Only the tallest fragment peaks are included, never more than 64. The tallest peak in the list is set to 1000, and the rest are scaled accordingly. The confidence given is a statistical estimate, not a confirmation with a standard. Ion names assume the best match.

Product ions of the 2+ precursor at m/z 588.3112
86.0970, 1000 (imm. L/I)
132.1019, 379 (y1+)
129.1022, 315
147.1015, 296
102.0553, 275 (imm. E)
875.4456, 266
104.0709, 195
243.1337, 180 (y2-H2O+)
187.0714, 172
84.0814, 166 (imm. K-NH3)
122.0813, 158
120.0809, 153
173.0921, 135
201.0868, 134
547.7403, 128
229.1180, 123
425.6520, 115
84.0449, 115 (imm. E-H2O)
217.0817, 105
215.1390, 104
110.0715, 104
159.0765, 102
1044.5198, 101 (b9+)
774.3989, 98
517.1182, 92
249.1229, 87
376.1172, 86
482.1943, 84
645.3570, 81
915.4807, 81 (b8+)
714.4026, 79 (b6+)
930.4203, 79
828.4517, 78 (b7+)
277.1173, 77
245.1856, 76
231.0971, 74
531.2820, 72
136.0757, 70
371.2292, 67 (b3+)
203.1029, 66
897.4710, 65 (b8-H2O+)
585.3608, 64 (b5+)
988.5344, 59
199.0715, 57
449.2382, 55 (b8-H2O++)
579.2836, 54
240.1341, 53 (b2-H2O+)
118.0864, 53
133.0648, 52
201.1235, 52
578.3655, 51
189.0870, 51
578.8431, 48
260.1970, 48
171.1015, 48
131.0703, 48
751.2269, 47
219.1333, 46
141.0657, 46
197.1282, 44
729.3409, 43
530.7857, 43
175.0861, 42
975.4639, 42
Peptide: KELTLENSEL (secure, 99%)
Mods: none | Elemental formula: C50H86N12O20 | Calculated mass: 1174.6081 Da | Precursor error: -0.2 ppm | Cleavages seen: 6 of 9 | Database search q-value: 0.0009 | Source protein: Centromere protein F (CENPF, P49454) | Observed mass: 1174.608 Da | Order taken from the database: K1-L3, T4-L5

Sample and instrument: The biological source of the sample is Homo sapiens. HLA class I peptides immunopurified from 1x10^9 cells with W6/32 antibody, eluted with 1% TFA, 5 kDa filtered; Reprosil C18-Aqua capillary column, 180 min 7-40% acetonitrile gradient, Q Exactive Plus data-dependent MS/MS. Recorded for this sample: strain: HMy2.C1R transfected with HLA-B*40:02; material: B lymphoblastoid cells; extract: HLA class I-bound peptides (W6/32 immunoaffinity, acid elution). Proteolytic digestion was not part of the sample preparation. For these spectra the fragmentation method was HCD.